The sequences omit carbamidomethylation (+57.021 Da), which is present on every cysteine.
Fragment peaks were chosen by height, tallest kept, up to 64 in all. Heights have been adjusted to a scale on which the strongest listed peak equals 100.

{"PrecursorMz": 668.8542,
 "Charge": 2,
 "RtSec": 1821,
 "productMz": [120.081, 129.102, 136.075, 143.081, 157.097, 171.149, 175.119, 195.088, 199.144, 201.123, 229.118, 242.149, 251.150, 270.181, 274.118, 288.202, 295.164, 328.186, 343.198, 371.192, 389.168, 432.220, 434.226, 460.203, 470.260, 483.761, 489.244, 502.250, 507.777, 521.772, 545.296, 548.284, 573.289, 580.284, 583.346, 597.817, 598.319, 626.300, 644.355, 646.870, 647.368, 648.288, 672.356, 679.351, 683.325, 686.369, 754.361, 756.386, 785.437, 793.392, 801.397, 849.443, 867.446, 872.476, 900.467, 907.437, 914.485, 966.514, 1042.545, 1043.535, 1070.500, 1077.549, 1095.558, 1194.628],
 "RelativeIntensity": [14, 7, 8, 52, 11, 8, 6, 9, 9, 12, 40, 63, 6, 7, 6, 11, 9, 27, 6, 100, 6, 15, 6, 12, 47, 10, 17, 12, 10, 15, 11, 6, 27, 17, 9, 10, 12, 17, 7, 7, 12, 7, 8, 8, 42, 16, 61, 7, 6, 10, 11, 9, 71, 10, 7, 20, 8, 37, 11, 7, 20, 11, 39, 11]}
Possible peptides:
- (carb)-VVEVLAGHGHLY (99%)
Modified residues: carbamylation on the N-terminus | Formula: C61H93N17O17 | Calculated mass: 1335.6935 Da | Precursor mass error: +0.2 ppm | Explained intensity: 69% | Cleavages seen: 10 of 11 | From protein: Fatty acid synthase (FASN, P49327) | Protein positions: 1242-1253 | Precursor neutral mass: 1335.694 Da | Stretches of unproven order: L11-Y12
Peak identities: 295.16 y2+, 432.22 y3+, 489.24 y4+, 626.30 y5+, 683.33 y6+, 754.36 y7+, 867.45 y8+, 434.23 y8++, 966.51 y9+, 483.76 y9++, 1095.56 y10+, 548.28 y10++, 1194.63 y11+, 597.82 y11++, 143.08 b1+, 242.15 b2+, 371.19 b3+, 470.26 b4+, 583.35 b5+, 1042.55 b10+, 521.77 b10++, 1077.55 y10-H2O+, 343.20 a3+, 195.09 GH internal, 201.12 VE-CO internal, 229.12 VE internal, 251.15 HL internal, 328.19 VEV internal, 389.17 GHGH internal, 136.08 Imm-Y, 598.32 y11++ isotope

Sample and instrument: The material is from Homo sapiens. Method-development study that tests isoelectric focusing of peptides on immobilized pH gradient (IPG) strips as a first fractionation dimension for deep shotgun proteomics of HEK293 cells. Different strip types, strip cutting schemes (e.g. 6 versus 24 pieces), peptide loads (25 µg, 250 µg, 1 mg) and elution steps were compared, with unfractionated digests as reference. The fragmentation method was HCD.